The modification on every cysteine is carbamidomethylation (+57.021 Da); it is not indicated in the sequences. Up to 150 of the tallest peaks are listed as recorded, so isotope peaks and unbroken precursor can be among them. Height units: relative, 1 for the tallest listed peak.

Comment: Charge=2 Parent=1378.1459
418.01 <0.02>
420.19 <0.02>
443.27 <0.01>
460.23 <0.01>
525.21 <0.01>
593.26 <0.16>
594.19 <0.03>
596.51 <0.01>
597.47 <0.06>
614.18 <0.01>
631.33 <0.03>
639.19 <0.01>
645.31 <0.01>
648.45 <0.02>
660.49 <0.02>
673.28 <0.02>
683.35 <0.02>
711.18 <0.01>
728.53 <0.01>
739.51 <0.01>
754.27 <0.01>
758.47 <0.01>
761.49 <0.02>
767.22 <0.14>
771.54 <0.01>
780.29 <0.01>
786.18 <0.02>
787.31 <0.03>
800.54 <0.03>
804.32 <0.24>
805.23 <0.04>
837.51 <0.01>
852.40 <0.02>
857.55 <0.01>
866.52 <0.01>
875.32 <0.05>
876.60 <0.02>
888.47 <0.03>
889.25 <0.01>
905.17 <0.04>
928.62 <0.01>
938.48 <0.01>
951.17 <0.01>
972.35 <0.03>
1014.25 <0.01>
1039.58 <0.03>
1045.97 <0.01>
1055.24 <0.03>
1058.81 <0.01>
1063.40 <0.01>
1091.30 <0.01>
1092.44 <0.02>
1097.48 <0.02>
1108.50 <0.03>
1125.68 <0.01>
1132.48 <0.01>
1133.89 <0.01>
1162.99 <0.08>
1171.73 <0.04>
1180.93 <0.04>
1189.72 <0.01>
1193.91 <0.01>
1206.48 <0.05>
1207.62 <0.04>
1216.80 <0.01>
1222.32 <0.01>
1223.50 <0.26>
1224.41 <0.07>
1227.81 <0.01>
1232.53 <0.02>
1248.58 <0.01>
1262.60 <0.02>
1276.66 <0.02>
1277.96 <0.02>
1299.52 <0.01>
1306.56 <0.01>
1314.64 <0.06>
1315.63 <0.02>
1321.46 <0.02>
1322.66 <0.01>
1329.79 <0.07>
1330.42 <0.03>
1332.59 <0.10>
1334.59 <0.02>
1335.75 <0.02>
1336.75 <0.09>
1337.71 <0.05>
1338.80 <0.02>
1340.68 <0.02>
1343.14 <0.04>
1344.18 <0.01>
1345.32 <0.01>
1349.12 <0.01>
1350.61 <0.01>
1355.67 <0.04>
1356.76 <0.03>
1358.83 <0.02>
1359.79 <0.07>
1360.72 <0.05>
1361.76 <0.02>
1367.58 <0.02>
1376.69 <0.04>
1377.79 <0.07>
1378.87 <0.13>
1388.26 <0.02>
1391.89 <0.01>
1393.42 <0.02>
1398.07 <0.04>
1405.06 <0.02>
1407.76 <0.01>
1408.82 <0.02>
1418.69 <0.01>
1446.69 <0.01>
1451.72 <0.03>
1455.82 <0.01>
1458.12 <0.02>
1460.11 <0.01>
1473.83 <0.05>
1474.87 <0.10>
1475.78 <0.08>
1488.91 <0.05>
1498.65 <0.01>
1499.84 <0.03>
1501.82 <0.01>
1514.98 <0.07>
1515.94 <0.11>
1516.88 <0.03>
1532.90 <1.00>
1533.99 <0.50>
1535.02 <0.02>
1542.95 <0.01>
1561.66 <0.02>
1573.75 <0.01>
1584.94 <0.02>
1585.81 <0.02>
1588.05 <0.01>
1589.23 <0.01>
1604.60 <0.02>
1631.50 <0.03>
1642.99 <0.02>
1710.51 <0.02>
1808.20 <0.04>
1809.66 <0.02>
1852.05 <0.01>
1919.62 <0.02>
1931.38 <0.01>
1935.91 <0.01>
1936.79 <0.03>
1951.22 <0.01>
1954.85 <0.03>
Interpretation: GQYAPNPCGYDPYTPQQVGHPRPR
Match confidence: good
Mods: only the fixed ones; Elemental formula: C121H175N37O36S; Calculated mass: 2754.2721 Da; Error: +1.9 ppm; Bonds covered: 6 of 23; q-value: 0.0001; Protein: Putative ABC transporter (H641_02377, U1GM24); Residues: 52-75; Precursor neutral mass: 2754.277 Da
Ion assignments: 1532.90 = y13 | 1533.99 = y13 13C | 1223.50 = b11 | 767.22 = y13++ | 1515.94 = y13-NH3 | 1224.41 = b11 13C | 1206.48 = b11-NH3 | 1171.73 = y10 | 1207.62 = b11-NH3 13C | 631.33 = b6 | 800.54 = y7-H2O | 1516.88 = y13-NH3 13C | 888.47 = b8 | 1108.50 = b10 | 420.19 = b4

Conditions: The sample was sourced from Cutibacterium granulosum DSM 20700. Cleavage enzyme: trypsin. Fragment spectra were generated by CID and measured on Orbitrap Fusion Lumos. The fragment scans are low resolution (about ±0.5 m/z).